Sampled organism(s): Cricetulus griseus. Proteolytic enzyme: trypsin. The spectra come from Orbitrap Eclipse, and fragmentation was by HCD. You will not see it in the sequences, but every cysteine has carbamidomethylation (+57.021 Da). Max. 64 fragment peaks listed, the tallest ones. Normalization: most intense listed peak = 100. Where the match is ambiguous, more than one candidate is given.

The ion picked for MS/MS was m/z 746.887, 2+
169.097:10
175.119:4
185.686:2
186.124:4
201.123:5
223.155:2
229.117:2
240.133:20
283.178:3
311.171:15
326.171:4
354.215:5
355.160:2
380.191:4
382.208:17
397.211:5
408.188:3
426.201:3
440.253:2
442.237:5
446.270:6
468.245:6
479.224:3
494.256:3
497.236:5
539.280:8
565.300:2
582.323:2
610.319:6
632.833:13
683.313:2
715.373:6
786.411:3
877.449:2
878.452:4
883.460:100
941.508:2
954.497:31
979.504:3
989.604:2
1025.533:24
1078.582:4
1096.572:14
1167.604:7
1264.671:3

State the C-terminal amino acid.
R, arginine.

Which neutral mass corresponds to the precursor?
1491.759 Da, found by subtracting 1.00728 from the m/z and multiplying the difference by 2.

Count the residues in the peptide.
The peptide is 16 residues long.

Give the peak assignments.
int(PA) = 169.10 | y(1) = 175.12 | a(2) = 201.12 | b(2) = 229.12 | int(PAA) = 240.13 | int(PAAA) = 311.17 | b(3) = 326.17 | int(PAAAA) = 382.21 | b(4) = 397.21 | y(9)^2+ = 442.24 | y(4) = 446.27 | b(5) = 468.25 | b(6) = 539.28 | a(7) = 582.32 | b(7) = 610.32 | y(14)^2+ = 632.83 | y(7) = 715.37 | y(8) = 786.41 | y(9) = 883.46 | y(10) = 954.50 | y(11) = 1025.53 | y(12) = 1096.57 | y(13) = 1167.60 | y(14) = 1264.67

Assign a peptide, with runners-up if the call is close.
DLPAAAAPAGPDSLAR - confident

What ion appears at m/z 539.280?
m/z: 539.280 | Ion: b(6) | Description: the first 6 residues (DLPAAA), charge 1+

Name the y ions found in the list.
y1, y4, y7, y8, y9, y10, y11, y12, y13 and y14.